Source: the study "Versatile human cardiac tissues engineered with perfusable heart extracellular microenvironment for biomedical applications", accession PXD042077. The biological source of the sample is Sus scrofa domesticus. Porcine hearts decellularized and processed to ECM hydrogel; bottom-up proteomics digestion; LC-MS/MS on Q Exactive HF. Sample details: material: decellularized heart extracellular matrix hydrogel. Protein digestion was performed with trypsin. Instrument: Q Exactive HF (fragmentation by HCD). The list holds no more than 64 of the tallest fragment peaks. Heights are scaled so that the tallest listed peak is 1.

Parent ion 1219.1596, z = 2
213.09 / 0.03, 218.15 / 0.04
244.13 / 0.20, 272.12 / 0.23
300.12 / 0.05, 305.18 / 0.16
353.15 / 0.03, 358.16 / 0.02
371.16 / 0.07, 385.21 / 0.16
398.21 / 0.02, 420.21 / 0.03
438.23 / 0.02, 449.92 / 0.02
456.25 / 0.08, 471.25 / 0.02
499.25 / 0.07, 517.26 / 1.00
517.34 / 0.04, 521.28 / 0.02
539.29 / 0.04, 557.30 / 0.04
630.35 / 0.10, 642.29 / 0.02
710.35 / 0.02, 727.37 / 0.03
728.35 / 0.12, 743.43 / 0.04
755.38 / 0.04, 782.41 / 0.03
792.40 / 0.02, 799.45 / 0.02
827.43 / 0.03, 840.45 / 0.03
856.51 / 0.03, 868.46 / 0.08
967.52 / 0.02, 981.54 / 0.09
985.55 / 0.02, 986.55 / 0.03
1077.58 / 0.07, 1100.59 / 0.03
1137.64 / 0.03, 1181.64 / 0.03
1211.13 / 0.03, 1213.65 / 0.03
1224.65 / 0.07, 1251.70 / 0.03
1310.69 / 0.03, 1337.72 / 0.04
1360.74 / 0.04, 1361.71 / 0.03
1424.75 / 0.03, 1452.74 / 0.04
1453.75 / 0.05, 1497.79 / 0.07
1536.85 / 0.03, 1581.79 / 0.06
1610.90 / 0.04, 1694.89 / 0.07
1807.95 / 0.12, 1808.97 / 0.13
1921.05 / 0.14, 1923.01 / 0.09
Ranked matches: {"[Carbamidomethyl]-DVLATNGVIHFIDELLIPDSAK": "moderate, 70%"}
Precursor neutral mass: 2436.305 Da
Marked peaks:
213.09,int PD
218.15,y2
244.13,a2
272.12,b2
300.12,int PDS
305.18,y3
358.16,int IDE
371.16,int PDSA
385.21,b3
420.21,y4
438.23,b4-H2O
456.25,b4
471.25,int IDEL
499.25,y5-H2O
517.26,y5
539.29,b5-H2O
557.30,b5
630.35,y6
710.35,b7-H2O
728.35,b7
743.43,y7
782.41,b14-H2O^2
827.43,b8
856.51,y8
985.55,y9
1077.58,b10
1100.59,y10
1213.65,y11
1224.65,b11
1337.72,b12
1360.74,y12
1424.75,a13
1452.74,b13
1453.75,b13+i
1497.79,y13
1581.79,b14
1610.90,y14
1694.89,b15
1807.95,b16
1921.05,b17